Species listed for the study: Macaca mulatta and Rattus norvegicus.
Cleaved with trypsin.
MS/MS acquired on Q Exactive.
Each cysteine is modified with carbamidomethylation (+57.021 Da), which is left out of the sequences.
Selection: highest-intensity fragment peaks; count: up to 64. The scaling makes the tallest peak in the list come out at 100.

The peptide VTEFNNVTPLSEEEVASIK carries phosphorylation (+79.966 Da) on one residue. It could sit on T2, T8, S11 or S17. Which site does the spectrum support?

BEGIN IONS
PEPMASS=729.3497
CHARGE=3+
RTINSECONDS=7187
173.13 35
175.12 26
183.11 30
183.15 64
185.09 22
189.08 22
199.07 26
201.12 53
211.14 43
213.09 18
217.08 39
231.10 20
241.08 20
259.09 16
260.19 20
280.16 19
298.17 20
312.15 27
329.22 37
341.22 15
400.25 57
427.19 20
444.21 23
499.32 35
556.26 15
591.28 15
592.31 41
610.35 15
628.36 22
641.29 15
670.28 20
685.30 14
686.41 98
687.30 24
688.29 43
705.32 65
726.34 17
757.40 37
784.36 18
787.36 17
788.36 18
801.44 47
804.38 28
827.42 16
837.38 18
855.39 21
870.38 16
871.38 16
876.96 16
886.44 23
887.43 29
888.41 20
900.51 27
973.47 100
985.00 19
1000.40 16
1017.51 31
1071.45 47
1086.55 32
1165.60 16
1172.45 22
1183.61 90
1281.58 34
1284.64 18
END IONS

S17 bears the modification, and the peptide is VTEFNNVTPLSEEEVAS(ph)IK. When tested against y3 at 427.19 and y6 at 726.34, the placement at S17 holds and the placement at S11 does not. The modification must be on S17, not on T8, to fit y3 at 427.19, y9 at 1071.45 and y11 at 1281.58. S17 accounts for b6 at 705.32, y9 at 1071.45 and y11 at 1281.58, which T2 cannot do.

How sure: confident, 99%
Matched peaks: 260.19 (y2) | 427.19 (y3) | 726.34 (y6) | 855.39 (y7) | 1071.45 (y9) | 1281.58 (y11) | 641.29 (y11^2+) | 201.12 (b2) | 591.28 (b5) | 705.32 (b6) | 804.38 (b7) | 329.22 (y3-98) | 400.25 (y4-98) | 499.32 (y5-98) | 628.36 (y6-98) | 757.40 (y7-98) | 837.38 (y7-18) | 886.44 (y8-98) | 973.47 (y9-98) | 1086.55 (y10-98) | 1183.61 (y11-98) | 592.31 (y11-98^2+) | 1284.64 (y12-98) | 183.11 (b2-18) | 312.15 (b3-18) | 687.30 (b6-18) | 688.29 (b6-17) | 787.36 (b7-17) | 887.43 (b8-18) | 888.41 (b8-17) | 173.13 (a2) | 183.15 (int(PL-28)) | 189.08 (int(SE-28)) | 199.07 (int(SE-18)) | 211.14 (int(PL)) | 213.09 (int(TE-18)) | 217.08 (int(SE)) | 231.10 (int(TE)) | 241.08 (int(EE-18)) | 259.09 (int(EE)) | 280.16 (int(VTP-18)) | 298.17 (int(VTP)) | 556.26 (int(PLSEE)) | 685.30 (int(PLSEEE))